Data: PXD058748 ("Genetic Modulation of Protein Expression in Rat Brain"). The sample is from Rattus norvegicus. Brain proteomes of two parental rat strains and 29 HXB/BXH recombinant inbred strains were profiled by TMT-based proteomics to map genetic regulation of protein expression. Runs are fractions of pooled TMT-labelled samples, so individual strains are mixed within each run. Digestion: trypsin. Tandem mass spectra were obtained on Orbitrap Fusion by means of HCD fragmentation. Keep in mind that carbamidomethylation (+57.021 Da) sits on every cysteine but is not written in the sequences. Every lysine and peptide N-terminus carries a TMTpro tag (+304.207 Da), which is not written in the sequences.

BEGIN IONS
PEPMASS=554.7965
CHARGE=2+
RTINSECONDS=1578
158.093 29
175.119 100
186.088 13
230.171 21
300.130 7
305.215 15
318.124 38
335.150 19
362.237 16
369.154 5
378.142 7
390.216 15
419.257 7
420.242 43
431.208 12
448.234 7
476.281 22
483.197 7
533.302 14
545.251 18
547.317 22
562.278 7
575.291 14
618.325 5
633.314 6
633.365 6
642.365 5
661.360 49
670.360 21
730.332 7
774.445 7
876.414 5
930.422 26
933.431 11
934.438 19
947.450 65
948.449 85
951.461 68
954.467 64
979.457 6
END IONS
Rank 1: GNANLCR 0.99
Mods: only the fixed ones
Calculated monoisotopic mass: 1107.5780 Da
Mass error: +0.4 ppm
Matched intensity: 42%
Backbone bonds with an ion: 6 of 6
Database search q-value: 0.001
Residues the ladder does not order: none
Fragment annotation:
  175.119 y1
  661.360 b4
  318.124 y2-NH3
  158.093 y1-NH3
  476.281 b2
  547.317 b3
  335.150 y2
  545.251 y4-NH3
  362.237 b1
  305.215 intact tag
  431.208 y3-NH3
  562.278 y4
  730.332 y6-NH3
  300.130 internal NAN
  448.234 y3
  774.445 b5
  633.314 y5
  633.365 a4